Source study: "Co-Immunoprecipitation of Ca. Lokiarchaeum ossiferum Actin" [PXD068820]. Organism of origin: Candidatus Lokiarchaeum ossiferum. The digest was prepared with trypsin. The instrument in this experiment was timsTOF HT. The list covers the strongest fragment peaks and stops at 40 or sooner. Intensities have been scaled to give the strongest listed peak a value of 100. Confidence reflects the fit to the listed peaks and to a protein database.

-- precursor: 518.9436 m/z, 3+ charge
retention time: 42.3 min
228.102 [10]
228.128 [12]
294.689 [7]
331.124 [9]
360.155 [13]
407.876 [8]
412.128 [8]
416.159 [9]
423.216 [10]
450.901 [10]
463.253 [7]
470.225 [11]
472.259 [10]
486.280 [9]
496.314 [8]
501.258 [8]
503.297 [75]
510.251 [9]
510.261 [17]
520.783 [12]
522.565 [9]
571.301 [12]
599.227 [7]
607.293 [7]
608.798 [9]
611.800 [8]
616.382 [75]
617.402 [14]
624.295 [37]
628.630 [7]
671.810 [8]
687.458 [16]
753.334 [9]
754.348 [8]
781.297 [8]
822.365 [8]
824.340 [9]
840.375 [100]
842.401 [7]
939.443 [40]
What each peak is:
423.216: y3
510.251: y4
624.295: y5
753.334: y6
840.375: y7
939.443: y8
470.225: y8^2
503.297: b4
616.382: b5
822.365: y7-18
486.280: b4-17
331.124: SEN internal
Sequence: KLNFIVSENSFEK, almost certain
Molecular formula: C71H111N17O22 | Precursor error: +0.0 ppm | Explained intensity: 59% | Bonds covered: 7 of 12 | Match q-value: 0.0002 | Source protein: Pyridine nucleotide-disulfide oxidoreductase (NEF87_002007, A0ABY6HQF3) | Protein's organism: Candidatus Lokiarchaeum | Observed mass: 1553.809 Da | Order not fixed by the main ion series: K1-F4, F11-K13